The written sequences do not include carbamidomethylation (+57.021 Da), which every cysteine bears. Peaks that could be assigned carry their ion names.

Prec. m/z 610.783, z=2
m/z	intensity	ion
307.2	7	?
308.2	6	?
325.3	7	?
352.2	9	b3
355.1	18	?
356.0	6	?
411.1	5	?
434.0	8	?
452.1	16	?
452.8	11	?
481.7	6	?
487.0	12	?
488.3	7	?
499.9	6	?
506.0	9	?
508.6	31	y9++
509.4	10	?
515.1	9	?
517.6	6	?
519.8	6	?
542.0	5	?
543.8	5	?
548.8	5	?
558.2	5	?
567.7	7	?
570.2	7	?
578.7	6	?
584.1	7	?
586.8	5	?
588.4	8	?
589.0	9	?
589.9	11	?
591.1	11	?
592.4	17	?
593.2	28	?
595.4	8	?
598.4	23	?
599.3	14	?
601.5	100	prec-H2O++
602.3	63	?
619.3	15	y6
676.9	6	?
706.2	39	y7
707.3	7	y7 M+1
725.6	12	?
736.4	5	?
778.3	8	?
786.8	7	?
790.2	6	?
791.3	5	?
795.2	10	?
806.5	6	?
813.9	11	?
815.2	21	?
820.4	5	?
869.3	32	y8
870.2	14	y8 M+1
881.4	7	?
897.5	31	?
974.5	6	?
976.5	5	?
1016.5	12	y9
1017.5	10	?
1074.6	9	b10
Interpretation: GFFYSGQTGEK (confidence 99%)
Mods: none | Elemental formula: C56H77N13O18 | Matched intensity: 32% | Backbone bonds with an ion: 5 of 10 | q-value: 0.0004 | Observed mass: 1219.551 Da | Order not fixed by the main ion series: G1-F2, G6-E10

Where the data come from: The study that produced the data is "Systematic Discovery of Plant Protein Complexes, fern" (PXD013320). The sample under study is from Ceratopteris richardii. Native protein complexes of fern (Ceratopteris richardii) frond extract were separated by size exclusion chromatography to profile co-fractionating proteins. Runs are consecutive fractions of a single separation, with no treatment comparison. The sample: run type: fraction series; material: frond extract; extract: native extract, size exclusion chromatography. The peptides come from proteins digested with trypsin. Instrument for these spectra: Orbitrap Fusion. Fragments were measured at unit resolution, so match them within 0.5 m/z.